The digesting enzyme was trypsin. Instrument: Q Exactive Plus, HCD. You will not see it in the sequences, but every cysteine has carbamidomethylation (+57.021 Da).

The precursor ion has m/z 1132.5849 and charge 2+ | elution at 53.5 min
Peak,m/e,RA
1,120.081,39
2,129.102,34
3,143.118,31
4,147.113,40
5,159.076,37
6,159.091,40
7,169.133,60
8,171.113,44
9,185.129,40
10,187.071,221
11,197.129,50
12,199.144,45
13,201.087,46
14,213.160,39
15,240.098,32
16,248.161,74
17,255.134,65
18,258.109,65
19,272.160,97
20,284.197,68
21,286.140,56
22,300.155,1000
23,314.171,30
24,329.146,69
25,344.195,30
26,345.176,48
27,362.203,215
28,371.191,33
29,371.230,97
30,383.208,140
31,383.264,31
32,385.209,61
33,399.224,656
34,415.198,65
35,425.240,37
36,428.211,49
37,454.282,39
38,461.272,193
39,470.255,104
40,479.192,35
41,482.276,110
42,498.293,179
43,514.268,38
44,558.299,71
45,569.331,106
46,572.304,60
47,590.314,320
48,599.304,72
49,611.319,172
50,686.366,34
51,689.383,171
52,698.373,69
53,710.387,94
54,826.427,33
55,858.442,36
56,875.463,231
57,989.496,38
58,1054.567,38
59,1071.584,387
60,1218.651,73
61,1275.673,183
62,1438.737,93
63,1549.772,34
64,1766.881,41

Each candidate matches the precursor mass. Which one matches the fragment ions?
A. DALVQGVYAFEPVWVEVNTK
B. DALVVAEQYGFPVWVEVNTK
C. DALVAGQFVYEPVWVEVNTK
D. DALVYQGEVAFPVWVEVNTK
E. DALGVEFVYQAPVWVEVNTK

The answer is B.

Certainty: almost certain
Explained peaks:
Imm-F 120.081
y_1-18 129.102
internal-VA-28 143.118
y_1 147.113
a_2 159.076
Imm-W 159.091
internal-PV-28 169.133
internal-VA 171.113
internal-AL 185.129
b_2 187.071
internal-PV 197.129
internal-VV 199.144
internal-AE 201.087
internal-LV 213.160
internal-EQ-18 240.098
y_2 248.161
internal-EQ 258.109
a_3 272.160
internal-ALV 284.197
b_3 300.155
internal-AEQ 329.146
y_3-18 344.195
y_3-17 345.176
y_3 362.203
a_4 371.230
internal-PVW 383.208
internal-ALVV 383.264
b_4 399.224
internal-WVE 415.198
internal-VAEQ 428.211
y_4 461.272
internal-PVWV 482.276
b_5 498.293
internal-VWVE 514.268
b_6 569.331
y_5-18 572.304
y_5 590.314
internal-PVWVE 611.319
y_6 689.383
b_7 698.373
internal-PVWVEV 710.387
b_8 826.427
y_7-17 858.442
y_7 875.463
b_9 989.496
y_9-17 1054.567
y_9 1071.584
y_10 1218.651
y_11 1275.673
y_12 1438.737
y_13-17 1549.772
y_15 1766.881